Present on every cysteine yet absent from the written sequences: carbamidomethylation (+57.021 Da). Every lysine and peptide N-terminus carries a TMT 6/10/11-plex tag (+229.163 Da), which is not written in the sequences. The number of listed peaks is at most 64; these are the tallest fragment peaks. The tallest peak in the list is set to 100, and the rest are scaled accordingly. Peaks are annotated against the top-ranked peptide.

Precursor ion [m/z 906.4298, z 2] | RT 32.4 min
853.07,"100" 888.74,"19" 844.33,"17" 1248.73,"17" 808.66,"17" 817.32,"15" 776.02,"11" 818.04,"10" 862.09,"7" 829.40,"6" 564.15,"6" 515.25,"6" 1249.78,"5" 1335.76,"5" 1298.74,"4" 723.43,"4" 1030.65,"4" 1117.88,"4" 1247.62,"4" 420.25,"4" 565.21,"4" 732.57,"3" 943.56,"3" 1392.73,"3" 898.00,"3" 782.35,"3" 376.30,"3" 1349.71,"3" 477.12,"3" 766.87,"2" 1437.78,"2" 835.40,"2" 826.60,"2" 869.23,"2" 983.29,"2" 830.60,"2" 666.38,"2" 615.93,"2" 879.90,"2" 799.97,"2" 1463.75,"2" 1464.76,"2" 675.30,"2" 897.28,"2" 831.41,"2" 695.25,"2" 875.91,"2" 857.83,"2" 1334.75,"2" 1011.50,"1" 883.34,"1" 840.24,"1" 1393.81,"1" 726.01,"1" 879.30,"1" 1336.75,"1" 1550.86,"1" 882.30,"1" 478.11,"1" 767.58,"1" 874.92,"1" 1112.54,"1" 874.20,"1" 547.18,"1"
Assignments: {"564.15": "y(6)", "782.35": "y(8)", "983.29": "y(10)", "829.40": "b(5)", "943.56": "b(6)", "1030.65": "b(7)", "1117.88": "b(8)", "1248.73": "b(9)", "1349.71": "b(10)", "830.60": "b(5) 13C", "1249.78": "b(9) 13C"}
Top hit: LEEDINSSMTNSTAA (90%)
Chemical formula: C70[13C]4H123N18[15N]O31S; Intensity explained: 16%; Backbone bonds with an ion: 6 of 14; Measured neutral mass: 1810.845 Da; Peptide ends: one end was not made by the enzyme; Order not fixed by the main ion series: L1-I5, N11-A15

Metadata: Species of origin: Homo sapiens. Sample details: material: cells (streptavidin-enriched proximity-labeled proteins); genotype: doxycycline-inducible AT1R-APEX overexpression; extract: biotin-streptavidin enrichment; method: TMT multiplexed labeling, Orbitrap. Proteins were cut into peptides with trypsin. Peptide fragmentation: CID. MS2 resolution: low (0.5 m/z tolerance).